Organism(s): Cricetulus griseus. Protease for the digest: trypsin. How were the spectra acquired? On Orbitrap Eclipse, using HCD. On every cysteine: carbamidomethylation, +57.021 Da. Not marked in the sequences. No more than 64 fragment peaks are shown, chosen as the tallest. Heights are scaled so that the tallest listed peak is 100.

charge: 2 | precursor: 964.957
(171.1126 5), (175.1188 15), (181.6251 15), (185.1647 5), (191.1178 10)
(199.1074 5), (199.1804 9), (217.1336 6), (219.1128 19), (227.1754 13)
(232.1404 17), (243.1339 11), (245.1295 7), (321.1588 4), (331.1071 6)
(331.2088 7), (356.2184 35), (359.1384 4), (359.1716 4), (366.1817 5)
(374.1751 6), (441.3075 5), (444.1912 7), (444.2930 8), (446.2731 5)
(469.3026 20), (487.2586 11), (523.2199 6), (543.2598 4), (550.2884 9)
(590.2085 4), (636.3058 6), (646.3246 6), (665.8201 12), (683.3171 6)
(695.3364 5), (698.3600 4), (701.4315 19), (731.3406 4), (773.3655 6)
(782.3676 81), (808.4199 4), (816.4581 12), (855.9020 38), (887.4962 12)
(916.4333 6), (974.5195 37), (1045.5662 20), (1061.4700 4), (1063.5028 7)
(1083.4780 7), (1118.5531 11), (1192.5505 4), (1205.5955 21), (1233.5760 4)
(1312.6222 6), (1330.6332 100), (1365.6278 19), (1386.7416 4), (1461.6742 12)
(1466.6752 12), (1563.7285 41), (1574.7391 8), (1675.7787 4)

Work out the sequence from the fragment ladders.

In neutral form, the 2+ precursor at m/z 964.957 has a mass of 1927.899 Da.

Reading the y ions from the C-terminus, with water plus a proton (19.018) as the start:
y1 175.1188: +156.1010 = R
y2 232.1404: +57.0216 = G
y3 331.2088: +99.0684 = V
y4 444.2930: +113.0842 = L/I
y? 701.4315: +257.1385 = a gap that fits E + K, or R + T (order open)
y? 816.4581: +115.0266 = D
y? 887.4962: +71.0381 = A
y? 974.5195: +87.0233 = S
y? 1045.5662: +71.0467 = A
y? 1205.5955: +160.0293 = C(+57.02)
y? 1365.6278: +160.0323 = C(+57.02)
y? 1466.6752: +101.0474 = T
y? 1563.7285: +97.0533 = P
From the last y ion to the intact peptide (MH+): 365.18 = an unresolved gap

From the N-terminus, the b series, with one proton (1.007) as its origin:
b2 219.1128: +218.1055 = a gap that fits A + F (order open)
b3 366.1817: +147.0689 = F

The steps fix [218.1055 Da]FPTCCASAD[257.1385 Da]LVGR, where a mass stands for residues that they leave open. L is written for L/I.

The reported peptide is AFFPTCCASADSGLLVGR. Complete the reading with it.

218.1055 = AF (calculated 218.106)
257.1385 = SGL (calculated 257.138)
Peptide mass: 1927.892 Da (calculated).

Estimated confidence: almost certain, 99%
Assignments:
782.3676,y_15(2+)
1563.7285,y_15
855.9020,y_16(2+)
974.5195,y_10
1205.5955,y_12
1045.5662,y_11
1365.6278,y_13
219.1128,b_2
701.4315,y_7
232.1404,y_2
175.1188,y_1
1466.6752,y_14
887.4962,y_9
816.4581,y_8
191.1178,a_2
444.2930,y_4
245.1295,int(FP)
331.2088,y_3
217.1336,int(FP-CO)
683.3171,y_13(2+)
773.3655,y_15-H2O(2+)
171.1126,int(GL)
199.1074,int(PT)
366.1817,b_3
590.2085,int(PTCCA)
359.1384,int(PTC)
Looks chimeric with: IIELMPDGSPQIICDTK (2+), giving b_2 227.1754, b_3 356.2184, b_4 469.3026, y_4 523.2199, y_5 636.3058, y_10 1118.5531, y_11 1233.5760, y_12 1330.6332, y_13 1461.6742